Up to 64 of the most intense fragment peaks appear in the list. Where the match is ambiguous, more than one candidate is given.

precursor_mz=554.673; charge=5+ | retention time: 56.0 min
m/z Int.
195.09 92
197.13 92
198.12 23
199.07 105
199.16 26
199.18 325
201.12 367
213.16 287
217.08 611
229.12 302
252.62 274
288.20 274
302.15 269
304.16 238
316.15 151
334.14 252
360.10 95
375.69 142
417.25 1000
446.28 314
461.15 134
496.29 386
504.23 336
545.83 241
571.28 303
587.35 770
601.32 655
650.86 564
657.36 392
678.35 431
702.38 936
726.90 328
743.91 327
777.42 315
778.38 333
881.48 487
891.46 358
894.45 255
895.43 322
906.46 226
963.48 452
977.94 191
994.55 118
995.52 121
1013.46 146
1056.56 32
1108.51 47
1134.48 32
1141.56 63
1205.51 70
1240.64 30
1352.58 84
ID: HGATHVFASKESEITDEDIDGILER
Estimated confidence: 0.90
Modifications: none; Calculated mass: 2768.3253 Da; Species: Mus musculus; Precursor neutral mass: 2768.329 Da
Marked peaks:
* 417.25 = y3
* 702.38 = y6
* 587.35 = y5
* 504.23 = b5
* 252.62 = b5^2
* 302.15 = b6^2
* 304.16 = y2
* 977.94 = b18^2
* 375.69 = b7^2
* 461.15 = int. TDED
* 360.10 = int. DED
* 195.09 = b2

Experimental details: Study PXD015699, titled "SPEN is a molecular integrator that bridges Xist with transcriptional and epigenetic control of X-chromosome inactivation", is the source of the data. This one is from Mus musculus. Experimental condition: material: nuclear extract; extract: GFP-trap immunoprecipitate. Peptides were produced with trypsin as the protease. Precursors were fragmented using HCD; instrument: Q Exactive HF-X.